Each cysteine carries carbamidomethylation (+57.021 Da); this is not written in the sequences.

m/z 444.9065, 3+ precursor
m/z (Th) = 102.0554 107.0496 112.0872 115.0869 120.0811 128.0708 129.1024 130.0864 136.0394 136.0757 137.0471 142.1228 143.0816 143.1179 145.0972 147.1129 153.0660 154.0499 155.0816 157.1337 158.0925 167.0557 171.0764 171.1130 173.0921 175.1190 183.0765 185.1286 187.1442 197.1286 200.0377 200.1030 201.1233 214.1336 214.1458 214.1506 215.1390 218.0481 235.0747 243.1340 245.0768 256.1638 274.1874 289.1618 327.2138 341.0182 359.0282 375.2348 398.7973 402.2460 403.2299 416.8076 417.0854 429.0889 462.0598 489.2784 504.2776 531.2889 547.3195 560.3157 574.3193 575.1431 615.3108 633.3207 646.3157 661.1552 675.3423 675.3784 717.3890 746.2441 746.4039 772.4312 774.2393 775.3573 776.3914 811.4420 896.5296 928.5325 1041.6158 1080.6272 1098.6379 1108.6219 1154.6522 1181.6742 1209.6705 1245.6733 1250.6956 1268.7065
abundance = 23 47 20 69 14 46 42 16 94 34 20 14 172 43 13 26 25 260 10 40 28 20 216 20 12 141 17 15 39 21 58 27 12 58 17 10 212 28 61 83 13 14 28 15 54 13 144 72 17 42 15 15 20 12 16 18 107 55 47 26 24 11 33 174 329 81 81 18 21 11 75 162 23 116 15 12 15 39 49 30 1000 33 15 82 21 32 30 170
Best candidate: SM[Oxidation]GLRPGATASIR
How sure: 99%
Modified residues: oxidation on M2; Bonds covered: 9 of 12; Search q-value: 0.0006; Precursor neutral mass: 1331.698 Da
Assigned peaks: 112.09 imm. R-NH3, 158.09 y1-NH3, 171.08 b2-CH4SO, 175.12 y1, 235.07 b2, 327.21 int(GLR), 375.23 y3, 547.32 y5, 675.38 y7, 772.43 y8, 928.53 y9, 1041.62 y10, 1080.63 y11-H2O, 1098.64 y11, 1181.67 y12-CH4SO, 1245.67 y12

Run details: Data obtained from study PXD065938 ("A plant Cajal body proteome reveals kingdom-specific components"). Sample from Nicotiana benthamiana. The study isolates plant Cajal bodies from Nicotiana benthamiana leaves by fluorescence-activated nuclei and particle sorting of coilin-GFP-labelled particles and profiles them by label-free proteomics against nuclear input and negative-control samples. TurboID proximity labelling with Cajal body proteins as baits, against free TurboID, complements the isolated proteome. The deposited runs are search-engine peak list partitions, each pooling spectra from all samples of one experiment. Recorded for this sample: material: leaf; extract: streptavidin-enriched biotinylated proteins; treatment: biotin labelling; method: Q Exactive HF, top7; pooled peak list. Protein digestion was performed with trypsin. Processing: isotope clusters collapsed and converted to charge 1; other peaks left as measured.